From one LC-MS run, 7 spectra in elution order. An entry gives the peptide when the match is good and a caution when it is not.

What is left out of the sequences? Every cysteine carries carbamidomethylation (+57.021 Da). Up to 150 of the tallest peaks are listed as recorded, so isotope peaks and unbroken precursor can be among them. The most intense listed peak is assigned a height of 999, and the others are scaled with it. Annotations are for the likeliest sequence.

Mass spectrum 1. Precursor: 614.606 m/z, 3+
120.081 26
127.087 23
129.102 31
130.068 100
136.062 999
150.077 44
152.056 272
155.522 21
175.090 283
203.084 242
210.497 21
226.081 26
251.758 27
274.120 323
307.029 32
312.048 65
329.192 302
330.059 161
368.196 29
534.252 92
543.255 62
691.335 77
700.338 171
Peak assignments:
329.192 y3
203.084 b2
274.120 b3
543.255 y11-H3PO4(2+)
700.338 y15-H3PO4(2+)
175.090 a2
Peptide: MAAAGGTVS[Phospho]GPSSACKPGR - 35%; else MAAAGGTVSGPSS[Phospho]ACKPGR - 25%; else MAAAGGTVSGPS[Phospho]SACKPGR - 25%

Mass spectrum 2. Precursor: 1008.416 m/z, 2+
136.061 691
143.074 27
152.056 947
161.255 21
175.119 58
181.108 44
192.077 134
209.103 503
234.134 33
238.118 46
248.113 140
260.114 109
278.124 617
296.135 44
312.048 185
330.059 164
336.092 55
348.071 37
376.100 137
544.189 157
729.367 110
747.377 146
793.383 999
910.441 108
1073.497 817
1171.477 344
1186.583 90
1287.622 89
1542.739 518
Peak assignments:
175.119 y1
793.383 y7
1171.477 y10
209.103 b2
376.100 b3
544.189 b5
1073.497 y10-H3PO4
1186.583 y11-H3PO4
1287.622 y12-H3PO4
1542.739 y15-H3PO4
278.124 b3-H3PO4
747.377 b8-H3PO4
181.108 a2
336.092 internal-S[Phospho]PA
Peptide: AHS[Phospho]PASTLPNS[Phospho]PGSTFER - 90%
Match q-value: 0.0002 | Order taken from the database: A1-H2, P4-A5, S6-L8, P9-S11, P12-E17

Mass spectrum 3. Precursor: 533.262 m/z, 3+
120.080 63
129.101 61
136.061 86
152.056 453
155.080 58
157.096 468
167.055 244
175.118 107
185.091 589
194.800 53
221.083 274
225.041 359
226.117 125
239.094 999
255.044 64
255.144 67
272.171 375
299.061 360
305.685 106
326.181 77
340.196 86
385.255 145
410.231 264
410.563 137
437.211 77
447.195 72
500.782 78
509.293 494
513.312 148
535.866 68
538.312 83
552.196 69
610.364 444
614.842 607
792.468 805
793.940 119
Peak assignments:
175.118 y1
272.171 y2
385.255 y3
513.312 y4
610.364 y5
305.685 y5(2+)
185.091 b2
255.144 y2-NH3
340.196 y6-H3PO4(2+)
792.468 y7-H3PO4
437.211 y7-NH3(2+)
509.293 y9-H3PO4(2+)
614.842 y12-H3PO4(2+)
157.096 a2
155.080 internal-PG
226.117 internal-PQ
Peptide: SPSPGGPQLS[Phospho]PQLPR - 99%
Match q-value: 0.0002 | Order taken from the database: S1-P2, S3-S10

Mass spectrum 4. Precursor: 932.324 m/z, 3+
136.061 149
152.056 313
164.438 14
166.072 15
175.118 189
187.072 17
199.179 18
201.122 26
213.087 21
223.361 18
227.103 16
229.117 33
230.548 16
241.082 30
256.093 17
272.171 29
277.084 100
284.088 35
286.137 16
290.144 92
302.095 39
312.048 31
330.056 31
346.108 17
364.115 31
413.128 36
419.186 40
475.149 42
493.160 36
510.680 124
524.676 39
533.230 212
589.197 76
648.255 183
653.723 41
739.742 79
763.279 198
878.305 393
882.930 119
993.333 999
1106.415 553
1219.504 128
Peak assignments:
175.118 y1
290.144 y2
419.186 y3
533.230 y4
648.255 y5
763.279 y6
878.305 y7
993.333 y8
1106.415 y9
1219.504 y10
277.084 b2
364.115 b3
493.160 b4
213.087 b2-CH4SO
346.108 b3-H2O
475.149 b4-H2O
589.197 b6-H2O
187.072 internal-EG
201.122 internal-DL-CO
229.117 internal-DL
286.137 internal-GDL
302.095 internal-ADD
Peptide: M[Oxidation]ESEGGADDS[Phospho]AEEGDLLDDDDNEDR - 98%
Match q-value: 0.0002 | Order taken from the database: M1-E2, G5-D15

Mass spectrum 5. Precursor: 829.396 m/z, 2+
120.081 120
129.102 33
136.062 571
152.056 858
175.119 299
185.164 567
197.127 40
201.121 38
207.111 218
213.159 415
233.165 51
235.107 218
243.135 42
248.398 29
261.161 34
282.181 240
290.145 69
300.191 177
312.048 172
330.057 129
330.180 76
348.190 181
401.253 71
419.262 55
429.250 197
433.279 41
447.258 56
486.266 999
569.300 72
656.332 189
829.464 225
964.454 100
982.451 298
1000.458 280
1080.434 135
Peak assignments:
175.119 y1
290.145 y2
486.266 y4
213.159 b2
300.191 b3
447.258 b4
569.300 y5-H3PO4
656.332 y6-H3PO4
1000.458 y9-H3PO4
1080.434 y9-H2O
282.181 b3-H2O
429.250 b4-H2O
185.164 a2
419.262 a4
197.127 internal-PV
201.121 internal-IS
207.111 internal-SF-CO
233.165 internal-FI-CO
235.107 internal-SF
243.135 internal-IE
261.161 internal-FI
330.180 internal-ISF-H2O
348.190 internal-ISF
120.081 Imm-F
Peptide: VISFIENTST[Phospho]PVDR - 90%; else VISFIENTS[Phospho]TPVDR - 5%
Order taken from the database: V1-I2, I5-T10, P11-V12

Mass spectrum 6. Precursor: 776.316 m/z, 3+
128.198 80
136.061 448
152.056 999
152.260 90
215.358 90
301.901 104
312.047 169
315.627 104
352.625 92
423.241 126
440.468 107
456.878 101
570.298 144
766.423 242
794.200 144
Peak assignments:
423.241 y3
570.298 y4
766.423 y6
Peptide: GTEAS[Phospho]PPQNNSGSSS[Phospho]PVFTFR - 25%; else GTEASPPQNNSGSS[Phospho]S[Phospho]PVFTFR - 5%; else GTEAS[Phospho]PPQNNSGSS[Phospho]SPVFTFR - 5%; else GTEASPPQNNSGS[Phospho]SS[Phospho]PVFTFR - 5%

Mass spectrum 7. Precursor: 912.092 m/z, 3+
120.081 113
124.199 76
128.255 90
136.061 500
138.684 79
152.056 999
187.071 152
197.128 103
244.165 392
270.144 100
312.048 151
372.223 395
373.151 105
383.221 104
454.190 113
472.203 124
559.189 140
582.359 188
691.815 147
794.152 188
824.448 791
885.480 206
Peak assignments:
244.165 y2
824.448 y8
187.071 b2
691.815 y14-H3PO4(2+)
472.203 b5-H2O
270.144 internal-PTA
Peptide: ADTTTPTPTAILAPGS[Phospho]PAS[Phospho]PPGSLEPK - 35%; else ADTTT[Phospho]PTPTAILAPGSPAS[Phospho]PPGSLEPK - 5%

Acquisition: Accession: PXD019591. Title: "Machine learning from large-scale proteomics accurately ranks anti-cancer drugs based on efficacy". The sample was prepared from Homo sapiens. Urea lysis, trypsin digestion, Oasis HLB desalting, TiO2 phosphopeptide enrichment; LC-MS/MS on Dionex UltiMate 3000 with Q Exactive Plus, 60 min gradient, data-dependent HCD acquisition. The sample: material: cancer cell line. Enzyme: trypsin. The data come from Q Exactive Plus.